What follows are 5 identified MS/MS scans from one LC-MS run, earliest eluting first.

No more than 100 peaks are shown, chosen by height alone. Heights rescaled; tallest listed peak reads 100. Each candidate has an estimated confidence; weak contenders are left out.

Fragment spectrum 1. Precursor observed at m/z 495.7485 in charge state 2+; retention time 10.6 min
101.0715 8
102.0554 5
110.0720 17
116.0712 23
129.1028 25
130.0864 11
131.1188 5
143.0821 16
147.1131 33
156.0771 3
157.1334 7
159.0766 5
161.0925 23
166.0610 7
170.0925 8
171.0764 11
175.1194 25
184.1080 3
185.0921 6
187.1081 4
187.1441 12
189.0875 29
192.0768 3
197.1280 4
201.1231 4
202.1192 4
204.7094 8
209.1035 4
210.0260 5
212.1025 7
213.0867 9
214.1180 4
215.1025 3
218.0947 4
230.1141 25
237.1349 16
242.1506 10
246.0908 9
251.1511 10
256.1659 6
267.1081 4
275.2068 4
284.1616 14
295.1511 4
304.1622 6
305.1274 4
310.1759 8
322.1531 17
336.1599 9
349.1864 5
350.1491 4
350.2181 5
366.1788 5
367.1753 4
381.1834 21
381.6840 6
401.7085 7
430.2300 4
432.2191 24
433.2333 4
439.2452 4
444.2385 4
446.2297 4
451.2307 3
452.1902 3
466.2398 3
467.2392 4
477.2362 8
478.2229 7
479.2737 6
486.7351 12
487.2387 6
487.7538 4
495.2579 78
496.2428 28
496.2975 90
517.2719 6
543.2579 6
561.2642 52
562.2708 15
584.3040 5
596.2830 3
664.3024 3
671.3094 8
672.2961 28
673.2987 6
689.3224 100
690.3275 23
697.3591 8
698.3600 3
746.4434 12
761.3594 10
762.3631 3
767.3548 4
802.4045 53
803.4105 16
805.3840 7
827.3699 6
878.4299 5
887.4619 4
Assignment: STIQEQER
Reliability: 99%
Matched intensity: 39%
Bonds covered: 6 of 7
Stretches of unproven order: S1-T2
Matched peaks: y(1) (175.1194); y(2) (304.1622); y(3) (432.2191); y(4) (561.2642); y(5) (689.3224); y(6) (802.4045); y(6)^2+ (401.7085); b(2) (189.0875); b(4) (430.2300); y(4)-18 (543.2579); y(5)-18 (671.3094); y(5)-17 (672.2961); y(5)-18^2+ (336.1599); b(2)-18 (171.0764); b(3)-18 (284.1616); a(2) (161.0925); internal IQ (242.1506); imm Q (101.0715); imm E (102.0554); y(4) 13C (562.2708); y(5)-17 13C (673.2987); y(5) 13C (690.3275); y(6) 13C (803.4105)

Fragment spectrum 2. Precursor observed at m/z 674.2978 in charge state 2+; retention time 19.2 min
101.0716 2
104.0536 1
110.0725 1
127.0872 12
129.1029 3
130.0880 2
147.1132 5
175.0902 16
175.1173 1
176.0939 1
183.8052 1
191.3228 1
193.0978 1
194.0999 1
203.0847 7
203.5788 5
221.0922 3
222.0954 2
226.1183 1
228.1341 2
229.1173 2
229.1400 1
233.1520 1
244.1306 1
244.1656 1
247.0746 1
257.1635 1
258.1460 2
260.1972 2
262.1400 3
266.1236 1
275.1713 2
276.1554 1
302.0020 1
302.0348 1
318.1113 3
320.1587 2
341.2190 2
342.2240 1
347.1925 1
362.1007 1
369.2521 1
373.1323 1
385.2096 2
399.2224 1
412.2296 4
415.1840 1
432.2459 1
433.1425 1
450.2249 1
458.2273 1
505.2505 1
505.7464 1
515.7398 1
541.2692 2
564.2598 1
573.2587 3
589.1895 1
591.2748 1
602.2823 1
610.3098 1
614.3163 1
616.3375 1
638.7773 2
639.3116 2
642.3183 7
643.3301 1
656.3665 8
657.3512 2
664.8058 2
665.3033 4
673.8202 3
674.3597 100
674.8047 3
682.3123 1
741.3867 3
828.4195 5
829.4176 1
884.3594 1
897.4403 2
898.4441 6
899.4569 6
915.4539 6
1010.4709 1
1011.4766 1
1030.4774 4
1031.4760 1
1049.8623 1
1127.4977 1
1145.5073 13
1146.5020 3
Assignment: AMDDSSVTEHQK
Reliability: 99%
Matched intensity: 35%
Bonds covered: 11 of 11
Protein: Carnitine O-acetyltransferase (CRAT, P43155)
Stretches of unproven order: none
Matched peaks: y(1) (147.1132); y(2) (275.1713); y(3) (412.2296); y(4) (541.2692); y(5) (642.3183); y(6) (741.3867); y(7) (828.4195); y(8) (915.4539); y(8)^2+ (458.2273); y(9) (1030.4774); y(9)^2+ (515.7398); y(10) (1145.5073); y(10)^2+ (573.2587); y(11)^2+ (638.7773); b(2) (203.0847); b(3) (318.1113); b(4) (433.1425); y(1)-18 (129.1029); y(1)-17 (130.0880); y(2)-17 (258.1460); y(8)-18 (897.4403); y(10)-18 (1127.4977); b(6)-18 (589.1895); a(2) (175.0902); internal MD (247.0746); internal HQ (266.1236); internal MDD (362.1007); imm Q (101.0716); imm M (104.0536); imm H (110.0725); a(2) 13C (176.0939); y(7) 13C (829.4176); y(9) 13C (1031.4760); y(10) 13C (1146.5020)

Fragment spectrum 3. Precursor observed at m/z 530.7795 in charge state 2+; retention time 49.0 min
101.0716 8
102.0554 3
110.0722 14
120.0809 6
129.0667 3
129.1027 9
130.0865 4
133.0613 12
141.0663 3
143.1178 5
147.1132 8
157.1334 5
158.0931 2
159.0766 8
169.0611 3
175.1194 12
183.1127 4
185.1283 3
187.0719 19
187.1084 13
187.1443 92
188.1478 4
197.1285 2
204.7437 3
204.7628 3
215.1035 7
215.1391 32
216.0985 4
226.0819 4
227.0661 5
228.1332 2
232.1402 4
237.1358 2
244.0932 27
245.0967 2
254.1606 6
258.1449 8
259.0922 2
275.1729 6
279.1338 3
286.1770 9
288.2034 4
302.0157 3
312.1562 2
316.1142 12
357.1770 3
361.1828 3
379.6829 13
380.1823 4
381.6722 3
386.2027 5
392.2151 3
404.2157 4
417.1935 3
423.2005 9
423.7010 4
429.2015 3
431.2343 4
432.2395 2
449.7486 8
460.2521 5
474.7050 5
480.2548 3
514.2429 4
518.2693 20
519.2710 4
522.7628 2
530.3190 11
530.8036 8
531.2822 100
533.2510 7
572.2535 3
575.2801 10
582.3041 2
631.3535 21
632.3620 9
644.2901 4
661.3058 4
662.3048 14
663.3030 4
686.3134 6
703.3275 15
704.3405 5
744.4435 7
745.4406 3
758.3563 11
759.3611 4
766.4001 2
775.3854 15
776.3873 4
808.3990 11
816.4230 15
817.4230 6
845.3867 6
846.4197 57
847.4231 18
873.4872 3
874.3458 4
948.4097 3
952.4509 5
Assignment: TLALEEEQK
Reliability: 99%
Matched intensity: 39%
Bonds covered: 8 of 8
Protein: Protein-cysteine N-palmitoyltransferase HHAT-like protein (HHATL, Q9HCP6)
Stretches of unproven order: none
Matched peaks: y(1) (147.1132); y(2) (275.1729); y(3) (404.2157); y(4) (533.2510); y(5) (662.3048); y(6) (775.3854); y(7) (846.4197); y(8)^2+ (480.2548); b(2) (215.1391); b(3) (286.1770); y(1)-18 (129.1027); y(1)-17 (130.0865); y(2)-17 (258.1449); y(3)-18 (386.2027); y(5)-18 (644.2901); y(6)-17 (758.3563); y(6)-17^2+ (379.6829); b(2)-18 (197.1285); a(2) (187.1443); imm Q (101.0716); imm E (102.0554); a(2) 13C (188.1478); y(6)-17^2+ 13C (380.1823); y(5) 13C (663.3030); y(6)-17 13C (759.3611); y(6) 13C (776.3873); y(7) 13C (847.4231)

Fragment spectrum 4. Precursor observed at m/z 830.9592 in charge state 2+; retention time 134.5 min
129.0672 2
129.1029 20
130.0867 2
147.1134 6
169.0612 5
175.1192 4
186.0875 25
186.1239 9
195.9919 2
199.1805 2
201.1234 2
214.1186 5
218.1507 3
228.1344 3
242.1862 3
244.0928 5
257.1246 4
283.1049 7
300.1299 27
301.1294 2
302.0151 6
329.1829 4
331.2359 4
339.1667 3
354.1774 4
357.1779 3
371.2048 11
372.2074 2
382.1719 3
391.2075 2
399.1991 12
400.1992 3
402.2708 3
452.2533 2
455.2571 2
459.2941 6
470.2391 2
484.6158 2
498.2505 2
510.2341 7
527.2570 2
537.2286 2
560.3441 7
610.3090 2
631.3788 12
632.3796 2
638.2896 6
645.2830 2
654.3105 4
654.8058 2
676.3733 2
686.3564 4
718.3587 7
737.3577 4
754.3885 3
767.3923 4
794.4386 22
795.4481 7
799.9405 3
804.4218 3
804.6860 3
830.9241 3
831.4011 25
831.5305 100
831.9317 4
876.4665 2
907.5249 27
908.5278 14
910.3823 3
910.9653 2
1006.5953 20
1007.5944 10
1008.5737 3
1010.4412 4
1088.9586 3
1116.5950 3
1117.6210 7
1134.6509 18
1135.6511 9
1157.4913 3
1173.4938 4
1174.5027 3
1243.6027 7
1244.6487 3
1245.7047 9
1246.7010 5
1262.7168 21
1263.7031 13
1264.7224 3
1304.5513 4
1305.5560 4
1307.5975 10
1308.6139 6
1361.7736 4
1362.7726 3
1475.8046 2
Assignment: GQNVQQVIYATGALAK
Reliability: 99%
Matched intensity: 55%
Bonds covered: 14 of 15
Protein: Myosin-7 (MYH7, P12883)
Stretches of unproven order: G1-Q2
Matched peaks: y(1) (147.1134); y(2) (218.1507); y(3) (331.2359); y(4) (402.2708); y(5) (459.2941); y(6) (560.3441); y(7) (631.3788); y(8) (794.4386); y(9) (907.5249); y(10) (1006.5953); y(11) (1134.6509); y(12) (1262.7168); y(13) (1361.7736); y(14) (1475.8046); b(2) (186.0875); b(3) (300.1299); b(4) (399.1991); b(5) (527.2570); b(7) (754.3885); y(1)-18 (129.1029); y(1)-17 (130.0867); y(2)-17 (201.1234); y(11)-17 (1117.6210); b(2)-17 (169.0612); b(3)-17 (283.1049); b(4)-17 (382.1719); b(5)-17 (510.2341); b(6)-17 (638.2896); b(7)-17 (737.3577); a(4) (371.2048); internal GA (129.0672); internal NV-28 (186.1239); internal NV (214.1186); internal VQ (228.1344); internal QQ (257.1246); internal QNVQ (470.2391); a(4) 13C (372.2074); b(4) 13C (400.1992); y(7) 13C (632.3796); y(8) 13C (795.4481); y(9) 13C (908.5278); y(10) 13C (1007.5944); y(11) 13C (1135.6511); y(13) 13C (1362.7726)

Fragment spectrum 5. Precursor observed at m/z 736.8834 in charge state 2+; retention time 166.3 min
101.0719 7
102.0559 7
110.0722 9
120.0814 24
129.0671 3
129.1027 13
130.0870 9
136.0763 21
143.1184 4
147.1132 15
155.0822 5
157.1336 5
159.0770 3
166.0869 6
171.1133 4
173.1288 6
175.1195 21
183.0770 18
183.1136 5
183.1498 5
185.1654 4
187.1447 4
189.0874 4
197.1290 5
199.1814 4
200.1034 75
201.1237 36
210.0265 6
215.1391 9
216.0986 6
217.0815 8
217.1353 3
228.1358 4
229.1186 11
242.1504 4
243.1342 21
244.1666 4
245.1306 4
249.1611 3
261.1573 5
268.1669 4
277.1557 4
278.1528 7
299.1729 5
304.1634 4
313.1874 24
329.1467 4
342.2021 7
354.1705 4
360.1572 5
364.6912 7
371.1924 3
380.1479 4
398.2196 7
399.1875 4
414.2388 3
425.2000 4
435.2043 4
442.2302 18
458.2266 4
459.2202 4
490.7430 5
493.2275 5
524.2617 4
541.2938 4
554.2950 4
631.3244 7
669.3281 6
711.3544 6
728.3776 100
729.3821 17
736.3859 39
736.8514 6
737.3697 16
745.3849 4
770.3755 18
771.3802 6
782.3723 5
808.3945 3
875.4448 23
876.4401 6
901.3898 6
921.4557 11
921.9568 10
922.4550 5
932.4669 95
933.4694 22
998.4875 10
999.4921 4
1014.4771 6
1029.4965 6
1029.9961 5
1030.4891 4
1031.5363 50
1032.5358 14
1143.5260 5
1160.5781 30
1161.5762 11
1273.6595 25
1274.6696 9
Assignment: AQLEVGFPPVMER
Reliability: 99%
Matched intensity: 64%
Bonds covered: 10 of 12
Protein: Coenzyme Q-binding protein COQ10 homolog A, mitochondrial (COQ10A, Q96MF6)
Stretches of unproven order: A1-Q2, P9-V10
Matched peaks: y(1) (175.1195); y(2) (304.1634); y(3) (435.2043); y(5) (631.3244); y(6) (728.3776); y(6)^2+ (364.6912); y(7) (875.4448); y(8) (932.4669); y(9) (1031.5363); y(10) (1160.5781); y(11) (1273.6595); b(2) (200.1034); b(3) (313.1874); b(4) (442.2302); b(5) (541.2938); b(7) (745.3849); y(6)-17 (711.3544); y(8)-17^2+ (458.2266); b(2)-17 (183.0770); b(4)-17 (425.2000); internal PV (197.1290); internal EV-28 (201.1237); internal LE-28 (215.1391); internal FP-28 (217.1353); internal EV (229.1186); internal QL (242.1504); internal LE (243.1342); internal FP (245.1306); internal LEV (342.2021); internal VME (360.1572); internal QLE (371.1924); imm Q (101.0719); imm E (102.0559); imm F (120.0814); y(6) 13C (729.3821); y(8) 13C (933.4694); y(9) 13C (1032.5358); y(10) 13C (1161.5762); y(11) 13C (1274.6696)

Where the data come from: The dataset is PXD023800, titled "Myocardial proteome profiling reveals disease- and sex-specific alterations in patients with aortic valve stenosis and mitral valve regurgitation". The sample comes from Homo sapiens. Left ventricular myocardial biopsies from patients with aortic valve stenosis, mitral valve regurgitation and healthy donor hearts were profiled by label-free proteomics to find disease- and sex-specific protein changes. Individual samples were measured on an Orbitrap Fusion, and a pooled reference peptide mix from all groups was measured on a Q Exactive HF-X. The sample: run type: pooled QC; method: Q Exactive HF-X, label-free data-dependent acquisition, unfractionated. Proteins were cut into peptides with trypsin. The method of fragmentation was HCD.